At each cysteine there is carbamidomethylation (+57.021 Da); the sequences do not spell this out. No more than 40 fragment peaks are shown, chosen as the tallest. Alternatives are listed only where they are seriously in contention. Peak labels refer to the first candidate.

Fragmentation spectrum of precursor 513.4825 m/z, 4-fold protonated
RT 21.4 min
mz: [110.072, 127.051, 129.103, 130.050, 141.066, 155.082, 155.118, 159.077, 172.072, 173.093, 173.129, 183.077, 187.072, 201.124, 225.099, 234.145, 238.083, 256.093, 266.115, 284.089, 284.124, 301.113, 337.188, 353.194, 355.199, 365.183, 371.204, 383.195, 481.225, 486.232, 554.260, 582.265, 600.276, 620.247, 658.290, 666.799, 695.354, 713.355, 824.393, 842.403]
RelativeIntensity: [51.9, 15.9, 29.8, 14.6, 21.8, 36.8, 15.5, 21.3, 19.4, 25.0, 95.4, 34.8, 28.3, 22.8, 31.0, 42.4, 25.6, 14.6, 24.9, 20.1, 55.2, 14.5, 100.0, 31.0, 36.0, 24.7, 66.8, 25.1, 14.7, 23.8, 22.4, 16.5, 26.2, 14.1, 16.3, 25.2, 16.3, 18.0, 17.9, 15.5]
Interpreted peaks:
* 173.129 = int. TV-CO
* 371.204 = y3+
* 284.124 = b3-H2O+
* 110.072 = imm(H)
* 234.145 = y2+
* 183.077 = b2-H2O+
* 353.194 = y3-H2O+
* 225.099 = int. HS
* 129.103 = y1-H2O+
* 187.072 = int. GE
* 600.276 = y5+
* 666.799 = y12-H2O++
* 383.195 = b4-H2O+
* 173.093 = a2+
* 486.232 = y4+
* 201.124 = int. TV
* 554.260 = y10++
* 159.077 = int. GE-CO
* 172.072 = int. NG
* 713.355 = y6+
* 824.393 = y7-H2O+
* 582.265 = y5-H2O+
* 695.354 = y6-H2O+
* 842.403 = y7+
* 481.225 = y8-H2O++
* 301.113 = int. NGE
Assignment: EATVNGEENGAHEINN[Deamidated]HSK
Assignment confidence: 0.85
Lower-ranked matches: none of these [0.15]
Mods: deamidation on N16; Formula: C82H127N27O35; Precursor error: +1.0 ppm; Intensity explained: 68%; Bond coverage: 7 of 18; Protein match: F-box-like/WD repeat-containing protein TBL1Y (TBL1Y, Q9BQ87); Precursor neutral mass: 2049.901 Da; Stretches of unproven order: E1-N9, G10-H12, S18-K19

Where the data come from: Derived from Homo sapiens. Proteolysis was carried out with trypsin. The peptide ions were fragmented by HCD.